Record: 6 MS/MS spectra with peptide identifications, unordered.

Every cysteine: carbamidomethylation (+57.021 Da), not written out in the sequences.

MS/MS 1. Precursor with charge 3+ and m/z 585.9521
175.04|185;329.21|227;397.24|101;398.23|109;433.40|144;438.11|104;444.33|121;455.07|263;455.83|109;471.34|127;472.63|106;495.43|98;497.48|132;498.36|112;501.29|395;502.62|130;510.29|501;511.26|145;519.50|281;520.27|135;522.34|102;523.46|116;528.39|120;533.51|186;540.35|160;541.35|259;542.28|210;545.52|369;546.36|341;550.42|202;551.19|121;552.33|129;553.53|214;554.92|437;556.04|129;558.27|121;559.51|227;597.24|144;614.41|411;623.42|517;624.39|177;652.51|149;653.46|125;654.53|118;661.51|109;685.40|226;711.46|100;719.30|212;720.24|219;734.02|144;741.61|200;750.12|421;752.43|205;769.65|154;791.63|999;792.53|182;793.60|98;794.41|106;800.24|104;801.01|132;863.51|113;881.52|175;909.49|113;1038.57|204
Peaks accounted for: 175.04 (y(1)); 510.29 (y(4)); 623.42 (y(5)); 752.43 (y(6)); 881.52 (y(7)); 519.50 (y(8)++); 685.40 (y(11)++); 750.12 (y(12)++); 444.33 (b(4)); 719.30 (b(6)); 652.51 (b(11)++); 734.02 (b(12)++); 791.63 (b(13)++); 511.26 (y(4) 13C); 624.39 (y(5) 13C)
Top hit: TREGQFREELGYDR
P(correct): 99%
Elemental formula: C74H114N24O26; Error: +0.5 ppm; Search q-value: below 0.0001

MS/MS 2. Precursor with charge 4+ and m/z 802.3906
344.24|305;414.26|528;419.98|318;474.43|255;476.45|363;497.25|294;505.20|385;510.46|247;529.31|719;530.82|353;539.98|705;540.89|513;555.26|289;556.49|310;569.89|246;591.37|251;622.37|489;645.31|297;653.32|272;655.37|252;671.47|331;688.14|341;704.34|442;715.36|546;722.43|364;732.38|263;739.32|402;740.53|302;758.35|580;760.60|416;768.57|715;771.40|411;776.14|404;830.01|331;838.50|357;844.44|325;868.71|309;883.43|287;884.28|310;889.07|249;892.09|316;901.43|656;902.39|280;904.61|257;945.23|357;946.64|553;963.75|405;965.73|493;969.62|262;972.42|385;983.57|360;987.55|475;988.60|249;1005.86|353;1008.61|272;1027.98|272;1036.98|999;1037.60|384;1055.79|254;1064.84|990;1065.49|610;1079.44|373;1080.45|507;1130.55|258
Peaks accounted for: 414.26 (y(4)); 529.31 (y(5)); 715.36 (y(7)); 901.43 (y(9)); 972.42 (y(10)); 1064.84 (y(21)++); 838.50 (b(8)); 419.98 (b(8)++); 1008.61 (b(10)); 653.32 (b(14)++); 883.43 (y(9)-H2O); 902.39 (y(9) 13C)
Top hit: LHGAPQYALGAPGATFSGYLVYADADADAPAR
P(correct): 90%
Elemental formula: C145H212N38O45; Error: -4.2 ppm; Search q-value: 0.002

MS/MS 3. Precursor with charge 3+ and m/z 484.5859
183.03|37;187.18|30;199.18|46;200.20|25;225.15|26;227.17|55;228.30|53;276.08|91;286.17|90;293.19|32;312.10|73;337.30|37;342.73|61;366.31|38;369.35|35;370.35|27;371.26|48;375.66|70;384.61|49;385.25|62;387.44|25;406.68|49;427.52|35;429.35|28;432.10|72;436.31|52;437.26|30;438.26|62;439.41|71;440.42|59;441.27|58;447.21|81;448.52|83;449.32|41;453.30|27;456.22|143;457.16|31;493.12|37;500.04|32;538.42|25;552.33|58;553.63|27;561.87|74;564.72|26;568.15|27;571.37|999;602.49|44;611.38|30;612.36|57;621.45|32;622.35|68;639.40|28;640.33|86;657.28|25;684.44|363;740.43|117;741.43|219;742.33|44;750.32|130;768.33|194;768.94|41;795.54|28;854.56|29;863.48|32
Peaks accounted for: 571.37 (y(5)); 286.17 (y(5)++); 684.44 (y(6)); 493.12 (b(4)); 640.33 (b(5)); 768.33 (b(6)); 456.22 (y(4)-H2O); 750.32 (b(6)-H2O); 457.16 (y(4)-H2O 13C)
Top hit: EAEYFQLPDLVK
P(correct): 90%
Elemental formula: C68H102N14O21; Error: +1.0 ppm; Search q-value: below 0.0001

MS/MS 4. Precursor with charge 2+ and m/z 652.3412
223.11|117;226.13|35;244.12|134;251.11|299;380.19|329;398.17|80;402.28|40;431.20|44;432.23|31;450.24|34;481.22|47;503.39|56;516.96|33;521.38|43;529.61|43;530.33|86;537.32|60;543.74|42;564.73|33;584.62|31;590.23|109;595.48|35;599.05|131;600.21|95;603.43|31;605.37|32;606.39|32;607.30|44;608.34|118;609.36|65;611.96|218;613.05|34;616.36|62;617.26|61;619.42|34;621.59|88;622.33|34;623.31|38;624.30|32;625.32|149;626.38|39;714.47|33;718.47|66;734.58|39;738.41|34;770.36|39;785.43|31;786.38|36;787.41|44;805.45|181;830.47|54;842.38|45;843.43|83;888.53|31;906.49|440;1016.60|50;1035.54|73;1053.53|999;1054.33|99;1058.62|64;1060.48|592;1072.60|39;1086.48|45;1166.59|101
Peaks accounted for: 402.28 (y(4)); 503.39 (y(5)); 590.23 (y(6)); 718.47 (y(7)); 805.45 (y(8)); 906.49 (y(9)); 1053.53 (y(10)); 1166.59 (y(11)); 251.11 (b(2)); 398.17 (b(3)); 714.47 (b(6)); 1072.60 (b(10)); 787.41 (y(8)-H2O); 888.53 (y(9)-H2O); 1035.54 (y(10)-H2O); 380.19 (b(3)-H2O); 481.22 (b(4)-H2O); 223.11 (a(2)); 1054.33 (y(10) 13C)
Top hit: HLFTSQSTGIGR
P(correct): 99%
Elemental formula: C56H90N18O18; Error: -0.2 ppm; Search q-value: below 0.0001

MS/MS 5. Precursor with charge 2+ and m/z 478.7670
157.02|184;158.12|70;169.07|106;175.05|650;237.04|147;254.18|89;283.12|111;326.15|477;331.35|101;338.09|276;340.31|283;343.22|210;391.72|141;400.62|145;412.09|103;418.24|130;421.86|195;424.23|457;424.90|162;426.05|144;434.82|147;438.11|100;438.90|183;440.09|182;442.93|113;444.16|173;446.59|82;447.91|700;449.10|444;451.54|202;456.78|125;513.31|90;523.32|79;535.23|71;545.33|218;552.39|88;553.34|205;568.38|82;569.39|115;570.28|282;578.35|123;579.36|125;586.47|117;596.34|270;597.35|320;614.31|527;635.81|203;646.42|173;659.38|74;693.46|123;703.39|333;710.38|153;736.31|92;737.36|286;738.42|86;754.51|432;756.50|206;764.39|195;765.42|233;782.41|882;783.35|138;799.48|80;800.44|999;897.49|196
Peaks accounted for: 175.05 (y(1)); 343.22 (y(3)); 444.16 (y(4)); 545.33 (y(5)); 646.42 (y(6)); 703.39 (y(7)); 800.44 (y(8)); 254.18 (b(2)); 513.31 (b(5)); 614.31 (b(6)); 782.41 (b(8)); 326.15 (y(3)-NH3); 596.34 (b(6)-H2O); 597.35 (b(6)-NH3); 693.46 (b(7)-H2O); 764.39 (b(8)-H2O); 765.42 (b(8)-NH3); 283.12 (a(3)); 783.35 (b(8) 13C)
Top hit: RPGTTTPAR
P(correct): 99%
Elemental formula: C39H69N15O13; Error: -0.5 ppm; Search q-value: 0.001

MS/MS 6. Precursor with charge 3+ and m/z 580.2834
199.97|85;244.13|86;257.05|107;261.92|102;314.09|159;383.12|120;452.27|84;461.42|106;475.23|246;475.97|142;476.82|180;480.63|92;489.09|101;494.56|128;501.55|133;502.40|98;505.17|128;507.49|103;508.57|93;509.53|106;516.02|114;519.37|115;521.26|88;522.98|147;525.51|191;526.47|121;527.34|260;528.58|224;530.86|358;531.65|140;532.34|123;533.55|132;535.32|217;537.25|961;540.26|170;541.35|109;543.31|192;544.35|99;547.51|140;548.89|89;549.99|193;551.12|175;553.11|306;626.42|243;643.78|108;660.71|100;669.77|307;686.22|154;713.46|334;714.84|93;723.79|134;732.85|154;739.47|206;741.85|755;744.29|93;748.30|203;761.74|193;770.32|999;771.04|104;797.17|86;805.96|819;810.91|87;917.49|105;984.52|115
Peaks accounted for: 527.34 (y(9)++); 626.42 (y(11)++); 669.77 (y(12)++); 713.46 (y(13)++); 741.85 (y(14)++); 770.32 (y(15)++); 805.96 (y(16)++); 199.97 (b(3)); 257.05 (b(4)); 314.09 (b(5)); 686.22 (b(9)); 383.12 (b(6)-H2O); 732.85 (b(16)++ or y(14)-H2O++); 797.17 (b(17)++ or y(16)-H2O++)
Top hit: GAAGGSSTPTPQHGEEKK
P(correct): 99%
Elemental formula: C71H115N23O28; Error: +0.1 ppm; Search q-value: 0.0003

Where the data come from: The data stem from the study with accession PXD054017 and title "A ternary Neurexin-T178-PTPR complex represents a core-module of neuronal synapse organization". Organisms in this study: Mus musculus and Rattus norvegicus. Conditions of this sample: material: brain membrane fraction; treatment: affinity purification with anti-NRX1A; method: Orbitrap Elite, CID top10. Peptides were produced with trypsin as the protease. Low-resolution MS/MS; allow 0.5 m/z on fragment masses.